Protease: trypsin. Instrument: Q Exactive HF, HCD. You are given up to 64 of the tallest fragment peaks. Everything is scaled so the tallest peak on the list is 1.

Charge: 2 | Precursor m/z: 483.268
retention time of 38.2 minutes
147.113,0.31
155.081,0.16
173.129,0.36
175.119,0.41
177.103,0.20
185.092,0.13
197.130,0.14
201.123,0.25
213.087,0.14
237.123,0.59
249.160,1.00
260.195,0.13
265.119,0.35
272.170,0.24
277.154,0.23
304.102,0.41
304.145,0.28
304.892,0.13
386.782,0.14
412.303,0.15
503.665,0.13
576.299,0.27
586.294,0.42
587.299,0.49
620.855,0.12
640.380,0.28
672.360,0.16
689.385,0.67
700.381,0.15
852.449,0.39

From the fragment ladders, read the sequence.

The neutral mass of the precursor (m/z 483.268, 2+) is 964.521 Da.

y ladder from the C-terminus, baseline water + proton = 19.018:
y1 147.113: +128.095 = K
y2 260.195: +113.082 = L/I
y ion 576.299: +316.104 = an unresolved gap
y ion 689.385: +113.086 = L/I
y ion 852.449: +163.064 = Y
What is left from the last y ion to MH+: 113.08 = L/I

That gives LYL<gap 316.104>LK; these steps do not settle the rest. L = Leu or Ile.

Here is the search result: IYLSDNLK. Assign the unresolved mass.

316.104 Da is SDN, whose residues add up to 316.102.
Peptide mass: 964.523 Da (calculated).

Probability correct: 0.99
Fragment ions:
- 249.160: a2
- 689.385: y6
- 852.449: y7
- 147.113: y1
- 576.299: y5
- 277.154: b2
- 672.360: y6-NH3
- 260.195: y2